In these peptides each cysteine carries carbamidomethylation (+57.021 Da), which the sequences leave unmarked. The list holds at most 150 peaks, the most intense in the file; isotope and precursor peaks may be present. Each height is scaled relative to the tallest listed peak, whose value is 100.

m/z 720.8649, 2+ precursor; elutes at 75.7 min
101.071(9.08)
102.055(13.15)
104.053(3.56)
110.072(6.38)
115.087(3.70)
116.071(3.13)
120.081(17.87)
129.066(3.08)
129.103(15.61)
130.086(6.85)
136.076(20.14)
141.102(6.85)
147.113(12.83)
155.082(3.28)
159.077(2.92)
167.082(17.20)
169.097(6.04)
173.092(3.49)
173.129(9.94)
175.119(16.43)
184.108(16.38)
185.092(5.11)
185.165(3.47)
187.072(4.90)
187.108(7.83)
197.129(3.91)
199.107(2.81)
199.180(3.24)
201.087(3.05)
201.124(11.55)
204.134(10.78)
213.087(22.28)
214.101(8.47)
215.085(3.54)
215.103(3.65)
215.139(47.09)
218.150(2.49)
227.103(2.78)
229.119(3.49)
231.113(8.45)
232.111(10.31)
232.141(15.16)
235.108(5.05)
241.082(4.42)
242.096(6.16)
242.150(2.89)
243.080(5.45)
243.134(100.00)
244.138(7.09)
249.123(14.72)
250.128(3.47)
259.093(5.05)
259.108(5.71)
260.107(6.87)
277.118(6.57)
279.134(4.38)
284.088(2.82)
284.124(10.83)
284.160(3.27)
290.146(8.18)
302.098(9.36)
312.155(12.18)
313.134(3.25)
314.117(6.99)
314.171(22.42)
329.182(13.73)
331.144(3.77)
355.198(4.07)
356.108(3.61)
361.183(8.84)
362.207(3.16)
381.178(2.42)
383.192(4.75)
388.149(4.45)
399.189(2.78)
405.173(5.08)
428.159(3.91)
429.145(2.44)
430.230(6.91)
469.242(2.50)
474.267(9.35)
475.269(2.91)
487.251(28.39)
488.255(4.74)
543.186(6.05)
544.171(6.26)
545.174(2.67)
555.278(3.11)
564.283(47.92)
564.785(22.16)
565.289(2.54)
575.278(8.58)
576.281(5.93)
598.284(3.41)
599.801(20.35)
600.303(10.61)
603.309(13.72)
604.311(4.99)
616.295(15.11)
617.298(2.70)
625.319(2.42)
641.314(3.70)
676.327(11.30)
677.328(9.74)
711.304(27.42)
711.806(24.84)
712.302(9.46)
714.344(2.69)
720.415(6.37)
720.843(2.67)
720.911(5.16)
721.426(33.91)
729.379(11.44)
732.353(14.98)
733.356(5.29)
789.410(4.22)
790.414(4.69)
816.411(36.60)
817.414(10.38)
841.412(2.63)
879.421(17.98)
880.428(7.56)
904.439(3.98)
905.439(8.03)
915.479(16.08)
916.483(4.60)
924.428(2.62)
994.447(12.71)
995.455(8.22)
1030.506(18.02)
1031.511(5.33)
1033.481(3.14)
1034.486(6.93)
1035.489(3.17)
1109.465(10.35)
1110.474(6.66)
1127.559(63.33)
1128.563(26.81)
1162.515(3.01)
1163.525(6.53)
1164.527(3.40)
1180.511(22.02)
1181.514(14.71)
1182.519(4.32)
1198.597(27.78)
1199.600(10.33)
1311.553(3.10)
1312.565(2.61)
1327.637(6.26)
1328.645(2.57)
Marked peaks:
| m/z | ion |
|---|---|
| 102.06 | immonium E |
| 129.10 | y1-H2O |
| 130.09 | y1-NH3 |
| 141.10 | internal AP-CO |
| 147.11 | y1 |
| 155.08 | internal GP |
| 159.08 | internal EG-CO |
| 169.10 | internal AP |
| 173.09 | internal EA-CO |
| 173.13 | internal SL-CO |
| 185.09 | internal PD-CO |
| 187.07 | internal EG |
| 187.11 | y2-NH3 |
| 199.11 | internal PE-CO |
| 201.09 | internal EA |
| 201.12 | internal SL |
| 204.13 | y2 |
| 213.09 | internal PD |
| 215.10 | internal DV |
| 215.14 | a2 |
| 227.10 | internal PE |
| 243.13 | b2 |
| 244.14 | b2 iso1 |
| 284.12 | internal APD |
| 312.16 | internal PDV |
| 314.17 | b3 |
| 383.19 | internal APDV |
| 399.19 | internal PDVS |
| 430.23 | y4 |
| 469.24 | y5-H2O |
| 487.25 | y5 |
| 488.26 | y5 iso1 |
| 555.28 | y11-H2O^2 |
| 564.28 | y11^2 |
| 564.79 | y11^2 iso1 |
| 565.29 | y11^2 iso2 |
| 598.28 | y6-H2O |
| 599.80 | y12^2 |
| 600.30 | y12^2 iso1 |
| 616.30 | y6 |
| 617.30 | y6 iso1 |
| 625.32 | b6 |
| 641.31 | internal PDVSLE |
| 729.38 | y7 |
| 816.41 | y8 |
| 817.41 | y8 iso1 |
| 915.48 | y9 |
| 916.48 | y9 iso1 |
| 1030.51 | y10 |
| 1031.51 | y10 iso1 |
| 1127.56 | y11 |
| 1128.56 | y11 iso1 |
| 1198.60 | y12 |
| 1199.60 | y12 iso1 |
| 1327.64 | y13 |
| 1328.65 | y13 iso1 |
Top candidate: IEAPDVSLEGPEGK [99%]
Mods: none | Formula: C62H101N15O24 | Monoisotopic mass: 1439.7144 Da | Mass error: +0.6 ppm | Cleavages seen: 12 of 13 | From protein: Neuroblast differentiation-associated protein AHNAK (AHNAK, Q09666) | Protein's organism: Homo sapiens

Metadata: The sample comes from Homo sapiens. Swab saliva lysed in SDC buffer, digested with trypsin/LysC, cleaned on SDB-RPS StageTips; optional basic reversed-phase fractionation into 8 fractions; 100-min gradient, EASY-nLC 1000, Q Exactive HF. Sample details: material: saliva; clinical group: healthy; fraction: 1. Peptide fragmentation: HCD.